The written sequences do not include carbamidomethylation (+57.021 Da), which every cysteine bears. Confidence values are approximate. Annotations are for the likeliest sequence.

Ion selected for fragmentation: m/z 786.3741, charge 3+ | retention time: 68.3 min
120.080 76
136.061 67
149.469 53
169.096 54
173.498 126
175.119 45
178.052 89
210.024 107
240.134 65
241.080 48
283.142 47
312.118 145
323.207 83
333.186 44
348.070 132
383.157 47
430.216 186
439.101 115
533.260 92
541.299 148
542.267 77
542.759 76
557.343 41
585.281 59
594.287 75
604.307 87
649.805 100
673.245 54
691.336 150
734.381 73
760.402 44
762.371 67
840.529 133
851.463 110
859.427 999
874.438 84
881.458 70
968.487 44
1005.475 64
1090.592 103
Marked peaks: 120.080 F immonium | 169.096 AP internal | 175.119 y1 | 323.207 PPK internal | 333.186 y3 | 430.216 y9^2 | 533.260 y5 | 604.307 y6 | 691.336 y7 | 762.371 y8 | 859.427 y9
Best hit: EAPPKPQDAFSDSQPASAAESAR
Match confidence: 90%
Chemical formula: C99H153N29O38; Calculated mass: 2356.0931 Da; Precursor error: +3.1 ppm; Explained intensity: 44%; Bond coverage: 7 of 22; From protein: Crystallin beta-gamma domain containing 1 (Crybg1, A0A0G2JG52); Residues: 796-818; Species: Mus musculus

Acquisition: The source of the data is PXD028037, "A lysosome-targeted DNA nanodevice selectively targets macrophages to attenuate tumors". The analysed material came from Mus musculus. Peptides were generated by digestion with trypsin. These are HCD spectra acquired on Orbitrap Fusion Lumos.